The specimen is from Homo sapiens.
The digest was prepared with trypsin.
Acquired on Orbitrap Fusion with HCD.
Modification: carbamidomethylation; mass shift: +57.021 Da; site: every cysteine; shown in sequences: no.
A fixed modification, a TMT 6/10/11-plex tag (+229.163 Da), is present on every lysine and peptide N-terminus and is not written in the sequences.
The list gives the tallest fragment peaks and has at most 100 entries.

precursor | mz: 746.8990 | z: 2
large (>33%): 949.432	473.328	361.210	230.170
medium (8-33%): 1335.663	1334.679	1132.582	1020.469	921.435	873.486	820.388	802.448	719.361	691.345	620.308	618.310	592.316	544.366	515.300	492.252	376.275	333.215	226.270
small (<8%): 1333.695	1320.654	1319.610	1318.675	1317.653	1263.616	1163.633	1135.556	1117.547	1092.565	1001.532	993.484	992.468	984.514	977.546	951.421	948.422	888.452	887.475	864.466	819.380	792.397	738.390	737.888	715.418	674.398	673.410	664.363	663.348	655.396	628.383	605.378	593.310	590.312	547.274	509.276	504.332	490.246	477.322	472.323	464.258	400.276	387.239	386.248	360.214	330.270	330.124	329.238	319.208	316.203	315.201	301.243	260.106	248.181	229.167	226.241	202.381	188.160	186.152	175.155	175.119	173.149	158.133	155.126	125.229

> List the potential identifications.
MMQAEEAPK (confidence 99%)

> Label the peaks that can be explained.
230.170 cleaved tag
260.106 int(MQ)
333.215 a1+
361.210 b1+
376.275 y1+
464.258 a2+
473.328 y2+
492.252 b2+
544.366 y3+
592.316 a3+
620.308 b3+
655.396 y4-H2O+
663.348 a4+
673.410 y4+
691.345 b4+
737.888 p-H2O++
738.390 p-NH3++
792.397 a5+
802.448 y5+
820.388 b5+
873.486 y6+
921.435 a6+
949.432 b6+
984.514 y7-NH3+
992.468 a7+
1020.469 b7+
1132.582 y8+

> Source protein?
Calcium-transporting ATPase type 2C member 1 (ATP2C1, P98194), residues 247 to 255.

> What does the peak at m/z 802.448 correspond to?
Ion: y5+. m/z: 802.448. Corresponds to the last 5 residues (EEAPK), charge 1+.